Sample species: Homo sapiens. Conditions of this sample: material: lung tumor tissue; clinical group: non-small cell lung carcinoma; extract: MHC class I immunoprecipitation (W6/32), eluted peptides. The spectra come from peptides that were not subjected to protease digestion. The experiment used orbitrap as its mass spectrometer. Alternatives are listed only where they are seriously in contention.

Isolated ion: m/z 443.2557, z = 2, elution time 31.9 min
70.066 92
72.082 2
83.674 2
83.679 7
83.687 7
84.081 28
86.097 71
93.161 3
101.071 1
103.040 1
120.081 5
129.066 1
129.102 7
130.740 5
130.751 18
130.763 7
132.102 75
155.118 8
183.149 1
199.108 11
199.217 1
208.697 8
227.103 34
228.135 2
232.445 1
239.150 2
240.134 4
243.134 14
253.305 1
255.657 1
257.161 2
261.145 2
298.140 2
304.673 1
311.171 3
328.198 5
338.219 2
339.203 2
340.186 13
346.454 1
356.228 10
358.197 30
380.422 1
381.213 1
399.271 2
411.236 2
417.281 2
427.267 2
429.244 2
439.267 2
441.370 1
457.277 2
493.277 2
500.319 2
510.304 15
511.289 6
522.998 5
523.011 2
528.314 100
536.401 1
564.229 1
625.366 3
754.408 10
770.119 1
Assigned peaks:
* 70.066 = immonium P
* 72.082 = immonium V
* 84.081 = immonium K-NH3
* 86.097 = immonium L/I
* 101.071 = immonium Q
* 132.102 = y1
* 199.108 = int PE-CO
* 227.103 = int PE
* 228.135 = int QV
* 239.150 = b2-H2O
* 240.134 = b2-NH3
* 243.134 = y2-H2O
* 255.657 = b5-H2O^2
* 257.161 = b2
* 261.145 = y2
* 298.140 = int APE
* 304.673 = b6-NH3^2
* 338.219 = b3-H2O
* 339.203 = b3-NH3
* 340.186 = y3-H2O
* 356.228 = b3
* 358.197 = y3
* 439.267 = b4-H2O
* 457.277 = b4
* 500.319 = a5
* 510.304 = b5-H2O
* 511.289 = b5-NH3
* 528.314 = b5
* 625.366 = b6
* 754.408 = b7
Assignment: KQVTAPEL
Certainty: 99%
Elemental formula: C39H68N10O13 | Precursor error: +0.1 ppm | Organism: Homo sapiens